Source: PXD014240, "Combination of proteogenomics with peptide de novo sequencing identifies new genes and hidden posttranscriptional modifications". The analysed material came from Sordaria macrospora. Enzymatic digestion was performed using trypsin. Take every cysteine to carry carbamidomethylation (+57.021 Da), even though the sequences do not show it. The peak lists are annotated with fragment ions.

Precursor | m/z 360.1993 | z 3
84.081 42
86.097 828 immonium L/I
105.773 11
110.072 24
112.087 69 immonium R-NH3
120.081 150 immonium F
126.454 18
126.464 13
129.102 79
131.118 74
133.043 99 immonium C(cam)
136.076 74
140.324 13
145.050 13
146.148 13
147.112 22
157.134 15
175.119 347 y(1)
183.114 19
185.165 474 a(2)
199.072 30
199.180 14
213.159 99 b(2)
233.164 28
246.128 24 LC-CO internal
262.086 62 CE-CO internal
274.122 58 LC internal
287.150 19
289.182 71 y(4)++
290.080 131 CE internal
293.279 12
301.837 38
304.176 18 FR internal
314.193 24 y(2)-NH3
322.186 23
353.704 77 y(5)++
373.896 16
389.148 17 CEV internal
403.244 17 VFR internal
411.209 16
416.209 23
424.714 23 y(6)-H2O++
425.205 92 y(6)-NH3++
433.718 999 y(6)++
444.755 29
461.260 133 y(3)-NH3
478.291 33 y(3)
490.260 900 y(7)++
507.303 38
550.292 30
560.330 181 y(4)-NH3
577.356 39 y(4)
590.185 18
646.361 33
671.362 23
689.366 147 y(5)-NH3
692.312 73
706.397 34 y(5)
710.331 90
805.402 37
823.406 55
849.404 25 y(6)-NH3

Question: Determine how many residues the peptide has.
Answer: Peptide length = 8 residues.

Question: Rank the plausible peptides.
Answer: VLCEVFRR, probability 99%